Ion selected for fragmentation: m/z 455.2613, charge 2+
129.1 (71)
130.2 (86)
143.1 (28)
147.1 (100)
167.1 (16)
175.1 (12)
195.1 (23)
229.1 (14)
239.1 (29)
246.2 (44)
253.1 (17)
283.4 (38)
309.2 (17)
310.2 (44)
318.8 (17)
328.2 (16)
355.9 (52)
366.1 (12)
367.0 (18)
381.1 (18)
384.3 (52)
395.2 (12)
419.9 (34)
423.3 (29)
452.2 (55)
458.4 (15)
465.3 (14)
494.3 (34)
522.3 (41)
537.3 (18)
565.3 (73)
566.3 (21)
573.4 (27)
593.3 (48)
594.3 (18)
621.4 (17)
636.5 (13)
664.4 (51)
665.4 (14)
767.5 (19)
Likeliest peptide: AAGHDIVVK, high, 99%
Modifications: none | Mass error: +0.1 ppm | Explained intensity: 59% | Cleavages seen: 8 of 8 | Protein: Pyridine nucleotide-disulfide oxidoreductase dimerization region (gorA, I7G0D4) | Residues: 368-376 | Measured neutral mass: 908.508 Da | Residues the ladder does not order: none
Matched peaks: y1 = 147.1, y2 = 246.2, y4 = 458.4, y5 = 573.4, y6++ = 355.9, y7 = 767.5, y7++ = 384.3, y8++ = 419.9, b2 = 143.1, b5 = 452.2, b6 = 565.3, b6++ = 283.4, b7 = 664.4, y1-H2O = 129.1, y2-NH3 = 229.1, y3-NH3 = 328.2, a4 = 309.2, a6 = 537.3, b6 13C = 566.3, b7 13C = 665.4

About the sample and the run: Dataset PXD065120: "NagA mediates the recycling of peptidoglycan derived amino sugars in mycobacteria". Sample organism: Mycolicibacterium smegmatis. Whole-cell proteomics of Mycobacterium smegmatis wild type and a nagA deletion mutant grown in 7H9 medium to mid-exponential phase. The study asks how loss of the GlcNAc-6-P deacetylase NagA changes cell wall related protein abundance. Recorded for this sample: material: whole cells; medium: Middlebrook 7H9; time: mid-exponential phase (OD600 0.8); genotype: wild type. The protease here was trypsin. The mass spectrometer was Orbitrap Fusion. Low-resolution MS/MS; allow 0.5 m/z on fragment masses.